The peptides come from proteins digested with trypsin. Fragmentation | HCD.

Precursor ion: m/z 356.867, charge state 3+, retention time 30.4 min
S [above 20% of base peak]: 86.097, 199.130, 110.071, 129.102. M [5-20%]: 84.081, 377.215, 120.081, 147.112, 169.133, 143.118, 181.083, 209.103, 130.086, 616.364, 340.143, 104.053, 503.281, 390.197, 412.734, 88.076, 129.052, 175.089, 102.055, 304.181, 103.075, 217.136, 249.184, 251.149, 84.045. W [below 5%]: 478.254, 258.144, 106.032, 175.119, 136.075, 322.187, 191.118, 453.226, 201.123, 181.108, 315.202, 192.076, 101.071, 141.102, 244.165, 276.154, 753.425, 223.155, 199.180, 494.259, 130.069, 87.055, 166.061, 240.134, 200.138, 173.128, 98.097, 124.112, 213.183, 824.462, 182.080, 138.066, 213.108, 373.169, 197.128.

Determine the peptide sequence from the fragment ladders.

Given a precursor m/z of 356.867 and a charge of 3+, the neutral mass equals 1067.579 Da.

y series, read from the C-terminus, starting from water plus a proton (19.018):
y1 147.112: +128.094 = K
y2 276.154: +129.042 = E
y3 390.197: +114.043 = N
y4 503.281: +113.084 = L/I
y5 616.364: +113.083 = L/I
y6 753.425: +137.061 = H
y7 824.462: +71.037 = A
From the last y ion to the whole peptide (MH+): 244.12 = maybe F + P, or L/I + M; order not shown

Putting the steps together: {244.12}AHLLNEK. This is not a full sequence. L stands for leucine or isoleucine, which have the same mass.

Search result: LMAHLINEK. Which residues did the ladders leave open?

LM weighs 244.125, for the gap of 244.12.
Total: 1067.580 Da calculated, 1067.579 Da from the precursor.

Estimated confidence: very high
Annotation: 84.05 [immonium E-H2O], 84.08 [immonium K-NH3], 86.10 [immonium L/I], 87.06 [immonium N], 102.06 [immonium E], 104.05 [immonium M], 110.07 [immonium H], 129.10 [y1-H2O], 130.07 [y2-NH3(2+)], 130.09 [y1-NH3], 147.11 [y1], 181.11 [int AH-CO], 209.10 [int AH], 217.14 [a2], 223.16 [int HL-CO], 251.15 [int HL], 258.14 [y2-H2O], 276.15 [y2], 322.19 [int AHL], 340.14 [int MAH], 373.17 [y3-NH3], 377.22 [y6(2+)], 390.20 [y3], 412.73 [y7(2+)], 453.23 [b4], 478.25 [y8(2+)], 503.28 [y4], 616.36 [y5], 753.43 [y6], 824.46 [y7]